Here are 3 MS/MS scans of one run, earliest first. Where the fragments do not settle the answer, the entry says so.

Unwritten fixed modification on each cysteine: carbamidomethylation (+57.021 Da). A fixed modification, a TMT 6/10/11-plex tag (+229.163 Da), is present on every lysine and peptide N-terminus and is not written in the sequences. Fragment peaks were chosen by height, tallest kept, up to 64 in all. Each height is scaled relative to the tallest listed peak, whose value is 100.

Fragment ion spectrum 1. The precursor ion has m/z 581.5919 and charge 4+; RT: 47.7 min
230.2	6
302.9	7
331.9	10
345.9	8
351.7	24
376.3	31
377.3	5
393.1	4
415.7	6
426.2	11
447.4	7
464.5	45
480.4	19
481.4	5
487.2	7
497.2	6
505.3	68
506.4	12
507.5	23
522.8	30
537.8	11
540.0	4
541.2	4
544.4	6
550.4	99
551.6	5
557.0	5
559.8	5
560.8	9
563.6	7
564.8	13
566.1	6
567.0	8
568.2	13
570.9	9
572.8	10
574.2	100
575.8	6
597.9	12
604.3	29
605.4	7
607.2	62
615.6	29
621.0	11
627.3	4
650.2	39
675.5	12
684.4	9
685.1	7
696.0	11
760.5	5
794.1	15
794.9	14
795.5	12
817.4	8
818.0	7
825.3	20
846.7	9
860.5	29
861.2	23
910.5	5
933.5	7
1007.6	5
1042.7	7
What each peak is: 376.3 y(1), 505.3 y(2), 604.3 y(3), 302.9 y(3)^2+, 675.5 y(4), 933.5 y(6), 615.6 y(12)^3+, 480.4 b(2), 345.9 b(4)^2+, 426.2 b(7)^3+, 696.0 b(8)^2+, 464.5 b(8)^3+, 760.5 b(9)^2+, 507.5 b(9)^3+, 825.3 b(10)^2+, 550.4 b(10)^3+, 860.5 b(11)^2+, 607.2 b(12)^3+, 650.2 b(13)^3+, 487.2 y(2)-H2O, 574.2 y(8)^2+ or b(11)^3+, 377.3 y(1) isotope, 481.4 b(2) isotope, 506.4 y(2) isotope, 605.4 y(3) isotope
Putative peptide: IHPLEKVDEEAVEK
Estimated probability: 99%

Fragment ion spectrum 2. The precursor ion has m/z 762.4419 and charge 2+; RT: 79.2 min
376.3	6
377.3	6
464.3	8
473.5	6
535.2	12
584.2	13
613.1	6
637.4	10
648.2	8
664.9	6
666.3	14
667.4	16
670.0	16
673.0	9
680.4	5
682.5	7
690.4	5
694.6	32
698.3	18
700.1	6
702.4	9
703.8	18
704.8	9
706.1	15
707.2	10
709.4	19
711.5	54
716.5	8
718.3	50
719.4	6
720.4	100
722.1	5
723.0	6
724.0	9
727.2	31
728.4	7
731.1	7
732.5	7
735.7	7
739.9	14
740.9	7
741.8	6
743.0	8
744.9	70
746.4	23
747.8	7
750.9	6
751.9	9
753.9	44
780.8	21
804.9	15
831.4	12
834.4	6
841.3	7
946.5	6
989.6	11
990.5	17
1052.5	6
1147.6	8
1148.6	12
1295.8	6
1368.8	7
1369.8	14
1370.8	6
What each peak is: no assignments
Putative peptide: unidentified

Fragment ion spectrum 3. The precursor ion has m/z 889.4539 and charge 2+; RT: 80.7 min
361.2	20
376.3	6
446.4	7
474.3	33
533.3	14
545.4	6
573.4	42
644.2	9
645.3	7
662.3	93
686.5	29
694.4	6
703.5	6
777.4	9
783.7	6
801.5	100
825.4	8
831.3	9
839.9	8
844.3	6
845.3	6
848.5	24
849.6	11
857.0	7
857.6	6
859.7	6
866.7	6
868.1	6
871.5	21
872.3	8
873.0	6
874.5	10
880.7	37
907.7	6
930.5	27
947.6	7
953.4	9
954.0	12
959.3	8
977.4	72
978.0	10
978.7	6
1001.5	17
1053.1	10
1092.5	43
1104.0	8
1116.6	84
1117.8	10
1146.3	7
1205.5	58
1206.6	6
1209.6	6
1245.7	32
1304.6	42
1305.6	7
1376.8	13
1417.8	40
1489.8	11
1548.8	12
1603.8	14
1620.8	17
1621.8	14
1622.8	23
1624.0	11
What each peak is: 533.3 y(4), 662.3 y(5), 777.4 y(6), 848.5 y(7), 977.4 y(8), 1092.5 y(9), 1205.5 y(10), 1304.6 y(11), 1417.8 y(12), 361.2 b(1), 474.3 b(2), 573.4 b(3), 686.5 b(4), 801.5 b(5), 930.5 b(6), 1001.5 b(7), 1116.6 b(8), 1245.7 b(9), 1376.8 b(10), 1489.8 b(11), 1603.8 b(12), 831.3 y(7)-NH3, 959.3 y(8)-H2O, 446.4 a(2), 545.4 a(3), 880.7 parent-H2O^2+, 849.6 y(7) isotope, 1117.8 b(8) isotope, 1206.6 y(10) isotope, 1305.6 y(11) isotope
Putative peptide: MLVLDEADEMLNR
Estimated probability: 99%

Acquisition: The material is from Mus musculus. CAPTURE2.0 biotin pull-down eluates digested on S-Trap micro columns, TMTsixplex labelled and pooled; nanoLC on ACQUITY BEH C18 column coupled to Orbitrap Eclipse Tribrid, LC-MS/MS. Sample details: strain: embryonic stem cells; material: cells; extract: CAPTURE2.0 biotin pull-down (biotinylated dCas9 with MIR-targeting sgRNAs). Digestion was done with trypsin. The mass spectrometer used was Orbitrap Eclipse, with CID as the fragmentation method. MS2 resolution: low (0.5 m/z tolerance).